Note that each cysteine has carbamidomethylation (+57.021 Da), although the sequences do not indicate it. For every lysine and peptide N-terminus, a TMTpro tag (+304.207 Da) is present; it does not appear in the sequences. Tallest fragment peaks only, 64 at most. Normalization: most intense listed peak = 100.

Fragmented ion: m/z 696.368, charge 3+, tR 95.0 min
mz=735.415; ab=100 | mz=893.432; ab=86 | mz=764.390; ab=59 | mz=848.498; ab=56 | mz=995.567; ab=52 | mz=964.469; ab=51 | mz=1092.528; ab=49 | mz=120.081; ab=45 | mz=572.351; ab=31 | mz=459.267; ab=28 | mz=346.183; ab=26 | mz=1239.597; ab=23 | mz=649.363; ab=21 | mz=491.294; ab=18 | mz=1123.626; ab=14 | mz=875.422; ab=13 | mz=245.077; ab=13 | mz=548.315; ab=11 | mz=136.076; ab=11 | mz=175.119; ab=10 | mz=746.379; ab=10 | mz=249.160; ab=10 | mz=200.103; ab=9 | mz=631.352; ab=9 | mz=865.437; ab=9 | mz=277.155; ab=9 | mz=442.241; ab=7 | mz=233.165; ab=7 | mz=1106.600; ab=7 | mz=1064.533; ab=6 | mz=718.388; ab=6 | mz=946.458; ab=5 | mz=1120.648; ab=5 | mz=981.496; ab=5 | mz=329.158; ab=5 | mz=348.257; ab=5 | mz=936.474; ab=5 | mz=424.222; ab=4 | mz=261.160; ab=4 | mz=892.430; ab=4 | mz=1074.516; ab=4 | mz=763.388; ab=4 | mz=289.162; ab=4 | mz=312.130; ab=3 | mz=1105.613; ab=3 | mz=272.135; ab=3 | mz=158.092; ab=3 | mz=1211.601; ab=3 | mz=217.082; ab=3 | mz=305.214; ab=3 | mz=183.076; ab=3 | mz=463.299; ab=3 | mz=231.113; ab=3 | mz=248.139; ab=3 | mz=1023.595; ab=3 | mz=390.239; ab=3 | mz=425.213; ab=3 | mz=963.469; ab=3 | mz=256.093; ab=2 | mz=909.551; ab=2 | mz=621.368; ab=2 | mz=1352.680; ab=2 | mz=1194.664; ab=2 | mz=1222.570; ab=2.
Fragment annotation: 120.081 imm F, 136.076 imm Y, 158.092 y1-NH3, 175.119 y1, 200.103 int. AQ, 217.082 int. TD, 233.165 int. FI-CO, 245.077 int. DE, 249.160 int. IY-CO, 261.160 int. FI, 272.135 y2-NH3, 277.155 int. IY, 289.162 y2, 305.214 intact tag, 329.158 y3-NH3, 346.183 y3, 390.239 int. IYI, 424.222 int. FIY, 442.241 y4-NH3, 459.267 y4, 463.299 a1, 491.294 b1, 548.315 b2, 572.351 y5, 621.368 a3, 631.352 b3-H2O, 649.363 b3, 718.388 y6-NH3, 735.415 y6, 746.379 b4-H2O, 764.390 b4, 848.498 y7, 865.437 a5, 875.422 b5-H2O, 893.432 b5, 936.474 a6, 946.458 b6-H2O, 964.469 b6, 995.567 y8, 1064.533 a7, 1074.516 b7-H2O, 1092.528 b7, 1106.600 y9-NH3, 1123.626 y9, 1194.664 y10, 1211.601 a8, 1222.570 b8-NH3, 1239.597 b8, 1352.680 b9
What it could be:
- WGTDEAQFIYILGNR | firm, 99%
Chemical formula: C90[13C]7H144N22[15N]2O27
Explained intensity: 95%
Bonds covered: 14 of 14
Measured neutral mass: 2086.082 Da

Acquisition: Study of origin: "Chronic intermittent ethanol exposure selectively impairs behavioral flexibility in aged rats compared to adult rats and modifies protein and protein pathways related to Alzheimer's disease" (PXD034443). Source species: Rattus norvegicus. Conditions of this sample: material: hippocampus; time: aged (70 weeks old at start); tmt mix: ethanol gavage and water gavage rats; fraction: 8. Digested with trypsin. The data come from Q Exactive HF.